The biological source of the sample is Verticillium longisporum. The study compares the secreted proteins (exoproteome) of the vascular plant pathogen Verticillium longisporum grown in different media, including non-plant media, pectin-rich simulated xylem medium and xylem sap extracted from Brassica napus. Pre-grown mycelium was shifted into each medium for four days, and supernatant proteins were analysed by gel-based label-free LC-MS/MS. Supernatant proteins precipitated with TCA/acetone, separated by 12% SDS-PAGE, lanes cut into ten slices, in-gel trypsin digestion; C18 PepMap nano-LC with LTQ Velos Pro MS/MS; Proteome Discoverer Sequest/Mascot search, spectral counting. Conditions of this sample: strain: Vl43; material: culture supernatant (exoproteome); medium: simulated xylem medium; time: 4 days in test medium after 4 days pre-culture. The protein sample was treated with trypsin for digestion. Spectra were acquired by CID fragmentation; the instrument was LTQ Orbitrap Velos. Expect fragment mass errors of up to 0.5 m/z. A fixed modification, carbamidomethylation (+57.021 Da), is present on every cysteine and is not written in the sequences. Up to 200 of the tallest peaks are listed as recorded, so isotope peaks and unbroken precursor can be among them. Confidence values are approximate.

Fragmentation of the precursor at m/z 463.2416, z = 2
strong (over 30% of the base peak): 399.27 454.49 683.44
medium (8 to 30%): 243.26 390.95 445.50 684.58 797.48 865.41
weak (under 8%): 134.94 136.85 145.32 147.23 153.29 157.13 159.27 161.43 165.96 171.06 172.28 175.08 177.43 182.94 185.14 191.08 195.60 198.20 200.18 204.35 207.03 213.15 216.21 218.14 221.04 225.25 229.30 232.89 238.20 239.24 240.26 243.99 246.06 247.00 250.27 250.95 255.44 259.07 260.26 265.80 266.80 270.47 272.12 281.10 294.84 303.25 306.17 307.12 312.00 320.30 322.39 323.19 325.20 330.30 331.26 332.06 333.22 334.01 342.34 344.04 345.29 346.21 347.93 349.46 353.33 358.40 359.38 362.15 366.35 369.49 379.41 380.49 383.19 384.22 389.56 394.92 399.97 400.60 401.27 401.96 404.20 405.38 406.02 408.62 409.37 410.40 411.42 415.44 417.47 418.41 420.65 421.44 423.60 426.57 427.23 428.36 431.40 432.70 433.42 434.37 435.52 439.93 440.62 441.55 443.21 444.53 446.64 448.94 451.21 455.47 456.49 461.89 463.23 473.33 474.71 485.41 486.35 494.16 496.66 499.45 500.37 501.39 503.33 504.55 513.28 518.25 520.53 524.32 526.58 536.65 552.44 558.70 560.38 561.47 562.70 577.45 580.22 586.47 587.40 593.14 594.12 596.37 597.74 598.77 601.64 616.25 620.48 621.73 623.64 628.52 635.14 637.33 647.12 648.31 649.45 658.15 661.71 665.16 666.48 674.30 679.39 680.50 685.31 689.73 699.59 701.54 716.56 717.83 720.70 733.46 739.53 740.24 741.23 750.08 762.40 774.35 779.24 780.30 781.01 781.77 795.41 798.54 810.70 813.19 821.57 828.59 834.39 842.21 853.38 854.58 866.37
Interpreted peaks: {"147.23": "y1 +K", "586.47": "y4 +YYL", "683.44": "y5 +P", "797.48": "y6 +N", "399.27": "y6 2+", "854.58": "y7 +G", "243.26": "b3 +AGN", "503.33": "b5 +PY", "225.25": "b3-H2O", "323.19": "b4-NH3", "486.35": "b5-NH3", "648.31": "b6-H2O", "762.40": "b7-NH3", "454.49": "parent-H2O 2+", "587.40": "y4 iso1", "684.58": "y5 iso1", "798.54": "y6 iso1"}
Proposed peptide: AGNPYYLK
Assignment confidence: 0.99
Mods: none
Monoisotopic mass: 924.4705 Da
Matched intensity: 48%
Bonds covered: 6 of 7
Order taken from the database: Y6-L7